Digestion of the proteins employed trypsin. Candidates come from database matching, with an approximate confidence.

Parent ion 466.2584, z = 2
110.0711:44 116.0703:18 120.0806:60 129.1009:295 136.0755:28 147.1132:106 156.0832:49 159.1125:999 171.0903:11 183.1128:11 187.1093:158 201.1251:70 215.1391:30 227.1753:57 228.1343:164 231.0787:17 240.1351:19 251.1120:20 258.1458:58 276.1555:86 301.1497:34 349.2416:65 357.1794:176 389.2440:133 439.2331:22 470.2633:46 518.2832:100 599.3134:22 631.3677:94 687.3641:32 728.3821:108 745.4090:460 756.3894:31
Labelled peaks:
147.11  y1 +K
276.16  y2 +E
389.24  y3 +I
518.28  y4 +E
631.37  y5 +L
745.41  y6 +N
187.11  b2 +SV
301.15  b3 +N
129.10  y1-H2O
258.15  y2-H2O
728.38  y6-NH3
159.11  a2
228.13  NL internal
357.18  NLE internal
470.26  NLEI internal
Proposed peptide: SVNLEIEK
Assignment confidence: 0.99
Elemental formula: C40H70N10O15
Matched intensity: 83%
Bonds covered: 6 of 7
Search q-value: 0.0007
Order taken from the database: S1-V2